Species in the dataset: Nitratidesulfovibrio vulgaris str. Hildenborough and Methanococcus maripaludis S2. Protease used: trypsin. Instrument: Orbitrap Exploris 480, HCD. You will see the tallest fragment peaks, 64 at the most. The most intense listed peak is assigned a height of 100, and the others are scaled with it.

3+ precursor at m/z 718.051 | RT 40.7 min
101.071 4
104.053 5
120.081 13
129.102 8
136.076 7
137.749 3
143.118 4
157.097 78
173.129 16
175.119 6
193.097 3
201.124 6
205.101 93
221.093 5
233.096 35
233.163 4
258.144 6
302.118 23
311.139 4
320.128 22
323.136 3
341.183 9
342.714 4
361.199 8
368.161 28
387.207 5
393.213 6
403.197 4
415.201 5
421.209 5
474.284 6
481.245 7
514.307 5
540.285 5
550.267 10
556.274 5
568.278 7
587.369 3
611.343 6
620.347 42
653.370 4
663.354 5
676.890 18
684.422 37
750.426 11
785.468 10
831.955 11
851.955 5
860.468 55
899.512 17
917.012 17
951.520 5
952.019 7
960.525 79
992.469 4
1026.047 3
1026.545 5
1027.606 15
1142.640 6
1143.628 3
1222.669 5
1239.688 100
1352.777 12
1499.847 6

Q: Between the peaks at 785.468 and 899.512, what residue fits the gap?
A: A gap of 114.044 fits asparagine (N), residue mass 114.043.

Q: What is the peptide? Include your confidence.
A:
  TMSIGYFLPDKNTPIIWR	firm, 99%

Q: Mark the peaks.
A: y1 = 175.119 | y2 = 361.199 | y3 = 474.284 | y4 = 587.369 | y5 = 684.422 | y5^2 = 342.714 | y6 = 785.468 | y7 = 899.512 | y8 = 1027.606 | y8^2 = 514.307 | y9 = 1142.640 | y10 = 1239.688 | y10^2 = 620.347 | y11 = 1352.777 | y11^2 = 676.890 | y12 = 1499.847 | y12^2 = 750.426 | y13^2 = 831.955 | y14^2 = 860.468 | y15^2 = 917.012 | y16^2 = 960.525 | y17^2 = 1026.047 | b2 = 233.096 | b3 = 320.128 | y10-17 = 1222.669 | y10-18^2 = 611.343 | y14-17^2 = 851.955 | y16-18^2 = 951.520 | y16-17^2 = 952.019 | b3-18 = 302.118 | b4-18 = 415.201 | a2 = 205.101 | int. SI-28 = 173.129 | int. GY-28 = 193.097 | int. SI = 201.124 | int. GY = 221.093 | int. SIG = 258.144 | int. YF = 311.139 | int. PDK = 341.183 | int. GYF = 368.161 | int. SIGY = 421.209 | int. IGYF = 481.245 | int. PDKNT = 556.274 | imm M = 104.053 | imm F = 120.081 | imm Y = 136.076 | y17^2 13C = 1026.545

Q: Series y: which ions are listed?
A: y1, y2, y3, y4, y5, y6, y7, y8, y9, y10, y11, y12, y13, y14, y15, y16 and y17.